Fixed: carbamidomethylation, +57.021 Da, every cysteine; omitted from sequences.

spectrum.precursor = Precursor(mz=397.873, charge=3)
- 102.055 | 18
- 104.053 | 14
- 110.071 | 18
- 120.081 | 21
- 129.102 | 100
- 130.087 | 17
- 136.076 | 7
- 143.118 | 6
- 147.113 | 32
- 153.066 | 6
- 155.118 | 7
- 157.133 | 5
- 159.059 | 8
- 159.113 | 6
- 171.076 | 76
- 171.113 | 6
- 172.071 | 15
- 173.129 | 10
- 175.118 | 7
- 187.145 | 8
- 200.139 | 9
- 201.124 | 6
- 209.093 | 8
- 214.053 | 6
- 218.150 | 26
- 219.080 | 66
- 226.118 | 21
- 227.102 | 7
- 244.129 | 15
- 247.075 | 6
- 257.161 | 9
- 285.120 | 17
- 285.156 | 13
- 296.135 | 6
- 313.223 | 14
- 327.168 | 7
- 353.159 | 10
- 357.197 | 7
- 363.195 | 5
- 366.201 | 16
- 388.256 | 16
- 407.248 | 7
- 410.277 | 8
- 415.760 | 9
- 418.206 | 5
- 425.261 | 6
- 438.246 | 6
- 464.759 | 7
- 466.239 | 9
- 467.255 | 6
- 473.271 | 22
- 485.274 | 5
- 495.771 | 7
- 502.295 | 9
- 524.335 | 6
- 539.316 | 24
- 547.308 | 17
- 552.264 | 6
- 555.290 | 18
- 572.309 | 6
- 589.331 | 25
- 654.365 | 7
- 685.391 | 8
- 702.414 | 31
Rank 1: DMDKLSNGLAK
Match probability: 99%
PTMs: none
Elemental formula: C49H86N14O18S
Theoretical neutral mass: 1190.5965 Da
Matched intensity: 47%
Bond coverage: 8 of 10
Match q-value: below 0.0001
Fragment annotation: 147.113: y1, 218.150: y2, 388.256: y4, 502.295: y5, 589.331: y6, 702.414: y7, 415.760: y8++, 473.271: y9++, 247.075: b2, 129.102: y1-H2O, 130.087: y1-NH3, 200.139: y2-H2O, 201.124: y2-NH3, 485.274: y5-NH3, 572.309: y6-NH3, 685.391: y7-NH3, 407.248: y8-NH3++, 464.759: y9-NH3++, 219.080: a2, 285.156: int. NGL, 104.053: immonium M
Likely also present: KIAPEVSAHGIA (3+), giving 313.223: b3, 410.277: b4, 539.316: b5, 555.290: y6

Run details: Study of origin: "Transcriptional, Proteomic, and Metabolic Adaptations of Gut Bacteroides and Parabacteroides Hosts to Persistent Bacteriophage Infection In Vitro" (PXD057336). Proteins were subjected to digestion with trypsin. Precursors were fragmented using HCD; instrument: Orbitrap Exploris 480.